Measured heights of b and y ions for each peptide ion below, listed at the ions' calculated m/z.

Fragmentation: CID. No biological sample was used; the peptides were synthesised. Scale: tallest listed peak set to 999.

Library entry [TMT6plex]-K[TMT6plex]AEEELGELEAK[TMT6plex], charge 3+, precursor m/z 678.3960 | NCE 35
294.218 20 b1++
329.736 20 b2++
376.276 240 y1
394.258 190 b3++
447.313 659 y2
458.779 220 b4++
523.300 999 b5++
559.319 20 y8++
576.355 649 y3
579.842 759 b6++
587.428 40 b1
608.353 749 b7++
658.465 30 b2
688.361 20 y10++
689.440 390 y4
729.416 829 b9++
787.508 40 b3
793.938 919 b10++
818.482 140 y5
829.456 210 b11++
875.504 490 y6
916.550 40 b4
988.588 120 y7
1045.593 80 b5
1117.630 60 y8
1158.677 40 b6
1215.698 30 b7
1246.673 30 y9
1344.741 40 b8
1457.825 10 b9

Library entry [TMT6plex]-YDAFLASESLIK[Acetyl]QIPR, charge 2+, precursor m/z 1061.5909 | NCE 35
385.256 170 y3
393.234 260 b1
508.260 569 b2
579.298 360 b3
683.420 609 y5
726.366 669 b4
796.504 150 y6
839.450 999 b5
865.478 100 y15++
909.588 50 y7
910.487 340 b6
996.620 220 y8
997.519 50 b7
1125.663 110 y9
1126.562 390 b8
1212.695 430 y10
1213.594 130 b9
1283.732 579 y11
1326.678 360 b10
1396.816 360 y12
1439.762 879 b11
1614.921 959 y14
1729.948 300 y15

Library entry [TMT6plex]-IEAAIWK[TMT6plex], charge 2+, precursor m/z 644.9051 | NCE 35
343.254 350 b1
376.276 460 y1
472.297 639 b2
473.782 80 y6++
543.334 440 b3
562.355 999 y2
614.371 779 b4
675.439 440 y3
727.455 769 b5
746.476 440 y4
817.513 619 y5
913.534 220 b6
946.556 719 y6

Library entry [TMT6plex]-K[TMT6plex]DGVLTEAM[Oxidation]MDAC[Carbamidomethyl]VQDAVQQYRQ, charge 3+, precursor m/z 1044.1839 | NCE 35
303.178 50 y2
351.731 140 b2++
380.242 10 b3++
429.776 60 b4++
466.241 160 y3
486.318 70 b5++
536.842 40 b6++
587.428 90 b1
594.299 250 y4
601.363 300 b7++
636.882 250 b8++
697.828 20 y11++
702.455 310 b2
710.400 210 b9++
722.358 659 y5
733.346 20 y12++
759.477 30 b3
775.920 100 b10++
790.860 10 y13++
821.426 270 y6
833.433 999 b11++
856.380 30 y14++
858.545 110 b4
868.952 250 b12++
892.464 480 y7
929.898 30 y15++
948.967 539 b13++
965.416 40 y16++
971.629 160 b5
998.501 390 b14++
1007.490 440 y8
1029.938 10 y17++
1062.531 120 b15++
1072.677 60 b6
1080.461 20 y18++
1120.044 390 b16++
1135.549 549 y9
1137.003 300 y19++
1155.563 539 b17++
1201.719 150 b7
1205.097 809 b18++
1215.048 10 y21++
1234.617 280 y10
1269.126 370 b19++
1272.756 120 b8
1333.155 300 b20++
1394.648 250 y11
1414.687 280 b21++
1419.792 50 b9
1465.685 300 y12
1492.738 50 b22++
1550.832 30 b10
1580.712 130 y13
1665.859 60 b11
1711.753 60 y14
1736.896 30 b12
1858.788 20 y15
1929.825 20 y16
1995.995 10 b14

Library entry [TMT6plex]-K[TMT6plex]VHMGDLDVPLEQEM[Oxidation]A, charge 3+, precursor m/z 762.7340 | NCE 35
237.090 20 y2
366.133 20 y3
412.281 10 b3++
494.192 40 y4
563.826 80 b6++
587.428 20 b1
620.368 40 b7++
623.234 30 y5
677.881 220 b8++
727.416 999 b9++
736.318 50 y6
775.942 40 b10++
823.555 10 b3
832.484 250 b11++
833.371 549 y7
897.005 649 b12++
932.439 40 y8
961.034 430 b13++
1011.617 10 b5
1025.556 509 b14++
1453.824 10 b9

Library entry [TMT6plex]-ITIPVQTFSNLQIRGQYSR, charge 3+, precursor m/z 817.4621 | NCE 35
343.254 120 b1
425.214 20 y3
444.302 170 b2
553.273 10 y4
557.386 310 b3
560.815 30 y9++
610.294 110 y5
617.836 20 y10++
654.439 30 b4
661.352 20 y11++
734.886 30 y12++
753.507 160 b5
766.395 20 y6
785.410 140 y13++
849.440 40 y14++
881.566 70 b6
898.974 40 y15++
921.046 80 b14++
947.500 999 y16++
949.557 30 b15++
982.613 40 b7
1004.042 170 y17++
1007.538 20 y8
1013.586 60 b16++
1054.566 739 y18++
1095.118 40 b17++
1120.622 10 y9
1129.682 70 b8
1138.634 160 b18++
1216.714 10 b9
1330.757 10 b10

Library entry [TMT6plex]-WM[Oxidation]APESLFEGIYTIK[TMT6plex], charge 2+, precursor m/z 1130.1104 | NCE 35
376.276 420 y1
416.250 270 b1
489.360 220 y2
563.285 280 b2
590.407 370 y3
600.347 10 y8++
634.322 340 b3
731.375 10 b4
753.471 619 y4
813.453 30 y12++
848.972 20 y13++
860.417 250 b5
866.555 120 y5
922.489 50 y14++
923.576 749 y6
947.449 130 b6
1052.619 340 y7
1060.533 290 b7
1199.687 480 y8
1207.602 150 b8
1312.771 160 y9
1336.645 340 b9
1393.666 140 b10
1399.803 370 y10
1506.750 240 b11
1528.846 30 y11
1625.899 999 y12
1669.813 140 b12
1696.936 300 y13
1770.861 90 b13
1843.971 80 y14
1883.945 90 b14

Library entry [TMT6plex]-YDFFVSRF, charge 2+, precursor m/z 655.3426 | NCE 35
393.234 71 b1
409.219 29 y3
508.260 885 b2
572.803 528 b7++
802.397 999 b4
901.466 285 b5
917.452 128 y7
988.498 86 b6

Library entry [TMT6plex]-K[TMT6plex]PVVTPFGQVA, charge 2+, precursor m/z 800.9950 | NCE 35
492.336 60 b5++
587.428 150 b1
614.397 100 b7++
618.325 120 y6
642.908 80 b8++
684.481 10 b2
706.937 999 b9++
719.372 70 y7
756.471 879 b10++
783.549 60 b3
882.618 130 b4
983.665 260 b5
1014.562 70 y10
1227.786 20 b7
1284.808 30 b8

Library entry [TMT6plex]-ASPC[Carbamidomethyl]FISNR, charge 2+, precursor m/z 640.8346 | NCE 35
289.162 40 y2
301.207 430 b1
318.677 20 y5++
376.194 190 y3
388.239 599 b2
398.692 20 y6++
447.219 80 y7++
485.292 30 b3
489.278 120 y4
490.735 20 y8++
645.323 120 b4
792.391 799 b5
796.377 100 y6
893.430 999 y7
905.475 729 b6
980.462 719 y8
992.507 210 b7
1106.550 370 b8